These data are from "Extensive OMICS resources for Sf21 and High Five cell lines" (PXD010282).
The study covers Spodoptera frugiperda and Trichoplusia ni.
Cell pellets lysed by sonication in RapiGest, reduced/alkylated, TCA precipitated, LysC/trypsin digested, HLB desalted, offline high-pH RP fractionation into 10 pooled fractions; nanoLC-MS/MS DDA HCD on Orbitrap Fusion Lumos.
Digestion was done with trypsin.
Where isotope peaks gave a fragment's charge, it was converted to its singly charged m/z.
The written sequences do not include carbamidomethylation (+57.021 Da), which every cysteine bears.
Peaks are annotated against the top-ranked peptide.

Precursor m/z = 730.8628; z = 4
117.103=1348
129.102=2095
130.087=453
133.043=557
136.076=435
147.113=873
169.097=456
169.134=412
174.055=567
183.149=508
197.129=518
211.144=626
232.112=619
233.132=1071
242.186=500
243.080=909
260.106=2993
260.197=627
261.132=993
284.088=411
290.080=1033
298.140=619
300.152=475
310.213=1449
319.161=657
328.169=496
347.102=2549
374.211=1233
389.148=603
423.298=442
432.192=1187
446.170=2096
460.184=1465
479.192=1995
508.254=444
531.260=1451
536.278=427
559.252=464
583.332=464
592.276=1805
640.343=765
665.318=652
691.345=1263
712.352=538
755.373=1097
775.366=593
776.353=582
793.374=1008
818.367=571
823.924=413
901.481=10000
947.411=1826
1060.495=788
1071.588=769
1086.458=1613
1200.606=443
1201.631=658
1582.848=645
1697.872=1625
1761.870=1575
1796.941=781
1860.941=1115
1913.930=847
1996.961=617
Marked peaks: 147.113 [y1]; 260.197 [y2]; 536.278 [y4]; 665.318 [y5]; 793.374 [y6]; 823.924 [y14 2+]; 1761.870 [y15]; 1860.941 [y16]; 242.186 [b2]; 818.367 [b6]; 947.411 [b7]; 1060.495 [b8]; 1913.930 [b16]; 129.102 [y1-H2O]; 130.087 [y1-NH3]; 775.366 [y6-H2O]; 776.353 [y6-NH3]; 1582.848 [y14-CH4SO]; 1697.872 [y15-CH4SO]; 1796.941 [y16-CH4SO]; 1996.961 [b17-H2O]
Matches:
1. LKEDNW[Dioxidation]EIVDASRPIDTIQEEM[Oxidation]LK (85%)
Mods: dioxidation on W6 and oxidation on M22
Elemental formula: C125H202N32O46S
Calculated mass: 2919.4172 Da
Explained intensity: 27%
Backbone bonds with an ion: 12 of 23
Source protein: Thymidylate kinase (SFRICE_007218, A0A2H1VL46)
Organism: Spodoptera frugiperda
Observed mass: 2919.422 Da
Stretches of unproven order: L1-K2, E3-W6, A11-D16, T17-I18, E21-M22